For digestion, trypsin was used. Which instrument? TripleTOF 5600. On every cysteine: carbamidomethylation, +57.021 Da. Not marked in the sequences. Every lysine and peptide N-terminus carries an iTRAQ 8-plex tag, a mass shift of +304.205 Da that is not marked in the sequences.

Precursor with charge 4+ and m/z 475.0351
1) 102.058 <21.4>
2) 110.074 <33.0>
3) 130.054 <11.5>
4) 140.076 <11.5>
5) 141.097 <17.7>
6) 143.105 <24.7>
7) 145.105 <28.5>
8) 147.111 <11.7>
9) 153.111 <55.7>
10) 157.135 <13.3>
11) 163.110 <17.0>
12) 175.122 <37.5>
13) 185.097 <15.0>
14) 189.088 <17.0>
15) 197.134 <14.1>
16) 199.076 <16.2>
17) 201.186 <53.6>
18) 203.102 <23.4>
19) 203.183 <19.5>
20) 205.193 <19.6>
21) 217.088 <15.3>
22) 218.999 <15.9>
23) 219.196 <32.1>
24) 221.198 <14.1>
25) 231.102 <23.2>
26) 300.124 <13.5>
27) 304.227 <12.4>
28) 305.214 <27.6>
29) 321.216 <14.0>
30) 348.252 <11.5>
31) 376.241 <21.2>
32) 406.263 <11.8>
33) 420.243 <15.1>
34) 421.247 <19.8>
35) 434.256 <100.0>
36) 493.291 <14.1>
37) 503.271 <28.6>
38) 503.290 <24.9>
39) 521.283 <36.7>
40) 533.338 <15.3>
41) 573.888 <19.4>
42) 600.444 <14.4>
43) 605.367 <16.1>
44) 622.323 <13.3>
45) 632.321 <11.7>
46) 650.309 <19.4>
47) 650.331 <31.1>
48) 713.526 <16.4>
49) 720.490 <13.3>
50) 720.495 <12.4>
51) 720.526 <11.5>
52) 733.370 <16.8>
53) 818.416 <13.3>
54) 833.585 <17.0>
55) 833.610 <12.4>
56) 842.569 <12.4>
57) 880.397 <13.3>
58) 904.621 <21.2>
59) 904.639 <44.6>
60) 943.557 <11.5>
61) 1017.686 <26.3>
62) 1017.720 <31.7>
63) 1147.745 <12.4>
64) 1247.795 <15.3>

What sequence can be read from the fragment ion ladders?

The uncharged mass of the precursor at m/z 475.0351 (4+) is 1896.111 Da.

y series, read from the C-terminus, starting from water plus a proton (19.018):
y1 175.122: +156.104 = R
y3 720.495: +545.373 = possibly K(+304.21) + L/I
y4 833.585: +113.090 = L/I
y5 904.621: +71.036 = A
y6 1017.720: +113.099 = L/I
y8 1247.795: +230.075 = possibly E + T
How far from the last y ion to MH+? 649.32 = a stretch of undetermined residues

b ladder as read from the N-terminus, with a proton (1.007) as the base:
b1 434.256: +433.249 = E with the terminal +304.21
b2 521.283: +87.027 = S
b3 650.331: +129.048 = E

Reading, N- to C-terminus: ESE[230.075]LAL[545.373]R (unresolved stretches are given as masses). Each L may be isoleucine.

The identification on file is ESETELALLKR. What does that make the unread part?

TE weighs 230.090, for the gap of 230.075.
LK(itraq8) weighs 545.384, for the gap of 545.373.
Its calculated mass is 1896.114 Da, and the precursor gives 1896.111.

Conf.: 0.99
Peaks accounted for:
175.122 y1
720.495 y3
833.585 y4
904.621 y5
1017.720 y6
573.888 y7^2
1247.795 y8
434.256 b1
521.283 b2
650.331 b3
503.271 b2-H2O
632.321 b3-H2O
733.370 b4-H2O
406.263 a1
493.291 a2
622.323 a3
305.214 whole tag